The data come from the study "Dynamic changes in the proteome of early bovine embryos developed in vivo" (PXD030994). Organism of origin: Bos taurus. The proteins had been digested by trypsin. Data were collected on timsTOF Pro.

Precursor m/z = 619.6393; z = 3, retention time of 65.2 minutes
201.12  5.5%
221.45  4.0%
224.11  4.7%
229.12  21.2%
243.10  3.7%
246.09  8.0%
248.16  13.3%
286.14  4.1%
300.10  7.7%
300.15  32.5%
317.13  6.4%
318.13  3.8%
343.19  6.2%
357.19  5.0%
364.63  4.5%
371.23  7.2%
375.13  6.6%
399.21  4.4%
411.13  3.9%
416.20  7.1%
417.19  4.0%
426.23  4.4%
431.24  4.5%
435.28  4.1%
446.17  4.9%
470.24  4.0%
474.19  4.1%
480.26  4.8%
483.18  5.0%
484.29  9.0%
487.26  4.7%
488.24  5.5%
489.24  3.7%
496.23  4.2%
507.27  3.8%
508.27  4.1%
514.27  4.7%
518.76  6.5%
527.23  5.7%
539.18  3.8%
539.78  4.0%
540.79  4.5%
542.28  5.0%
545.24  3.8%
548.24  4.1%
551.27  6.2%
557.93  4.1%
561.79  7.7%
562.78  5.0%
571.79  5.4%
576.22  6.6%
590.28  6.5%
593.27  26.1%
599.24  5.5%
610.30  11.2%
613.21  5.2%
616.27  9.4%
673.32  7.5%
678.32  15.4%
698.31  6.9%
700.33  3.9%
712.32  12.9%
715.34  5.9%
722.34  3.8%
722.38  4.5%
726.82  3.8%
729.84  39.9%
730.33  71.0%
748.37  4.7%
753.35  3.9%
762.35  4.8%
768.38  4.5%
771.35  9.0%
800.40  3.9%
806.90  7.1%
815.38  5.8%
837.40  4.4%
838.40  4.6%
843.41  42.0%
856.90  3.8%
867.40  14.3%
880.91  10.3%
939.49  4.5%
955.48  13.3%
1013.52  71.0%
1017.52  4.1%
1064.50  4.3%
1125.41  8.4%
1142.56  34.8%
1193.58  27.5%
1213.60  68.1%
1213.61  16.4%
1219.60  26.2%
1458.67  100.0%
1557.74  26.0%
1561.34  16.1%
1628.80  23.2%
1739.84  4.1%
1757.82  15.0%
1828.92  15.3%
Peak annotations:
201.12  a2
229.12  b2
246.09  internal-NM
248.16  y2
300.15  b3
446.17  internal-NMAE
470.24  y8-NH3 2+
483.18  internal-HDTE
496.23  b5-NH3
507.27  y9 2+
562.78  y10-H2O 2+
571.79  y10 2+
593.27  y5
698.31  b7-NH3
712.32  y6-H2O
715.34  b7
729.84  y13 2+
730.33  y6
843.41  y7
939.49  y8-NH3
1013.52  y9
1142.56  y10
1213.61  y11
1458.67  y13
1557.74  y14
1628.80  y15
1739.84  y16-H2O
1757.82  y16
Peptide: VEAVNMAEGIIHDTETK (99%)
PTMs: none | Elemental formula: C78H129N21O29S | Calculated monoisotopic mass: 1855.8986 Da | Mass error: -1.3 ppm | Intensity explained: 53% | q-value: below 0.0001 | From protein: Stress-70 protein, mitochondrial (HSPA9, Q3ZCH0) | Neutral mass: 1855.896 Da